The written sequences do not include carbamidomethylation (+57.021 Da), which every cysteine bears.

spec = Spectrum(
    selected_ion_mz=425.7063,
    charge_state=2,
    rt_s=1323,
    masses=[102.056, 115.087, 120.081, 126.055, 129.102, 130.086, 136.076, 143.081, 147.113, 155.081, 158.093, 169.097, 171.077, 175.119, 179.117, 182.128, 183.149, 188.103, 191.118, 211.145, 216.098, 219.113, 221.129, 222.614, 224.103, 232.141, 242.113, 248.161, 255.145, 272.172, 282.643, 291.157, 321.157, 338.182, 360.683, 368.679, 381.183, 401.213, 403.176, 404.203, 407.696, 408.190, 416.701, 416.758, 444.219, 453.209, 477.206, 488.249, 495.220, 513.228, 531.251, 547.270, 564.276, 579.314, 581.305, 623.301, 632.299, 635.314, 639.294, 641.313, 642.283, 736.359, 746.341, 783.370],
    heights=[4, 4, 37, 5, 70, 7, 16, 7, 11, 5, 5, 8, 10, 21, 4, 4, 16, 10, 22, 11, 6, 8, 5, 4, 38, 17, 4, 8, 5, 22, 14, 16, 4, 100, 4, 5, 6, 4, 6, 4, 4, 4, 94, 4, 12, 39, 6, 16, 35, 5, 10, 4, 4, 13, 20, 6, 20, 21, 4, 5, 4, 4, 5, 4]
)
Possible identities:
1. AFTSPDGR (0.98)
Modified residues: none
Monoisotopic mass: 849.3981 Da
Precursor error: -0.0 ppm
Explained intensity: 29%
Measured neutral mass: 849.398 Da
Order taken from the database: A1-F2, P5-D6
Peak annotations: 175.12 y1, 232.14 y2, 444.22 y4, 222.61 y4++, 531.25 y5, 632.30 y6, 219.11 b2, 158.09 y1-NH3, 381.18 y7-H2O++, 191.12 a2, 416.70 p-H2O++, 120.08 immonium F

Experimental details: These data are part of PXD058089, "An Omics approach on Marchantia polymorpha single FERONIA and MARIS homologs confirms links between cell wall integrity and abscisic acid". The specimen is from Marchantia polymorpha. Conditions of this sample: run type: fraction series; material: thallus with rhizoids; pooled conditions: Tak-1, Tak-2, Mpfer-1, Mpmri-1; extract: strong cation exchange fractionation; fraction: SCX fraction 6. The proteins had been digested by trypsin. Instrument used: Q Exactive Plus. Fragmentation used: HCD.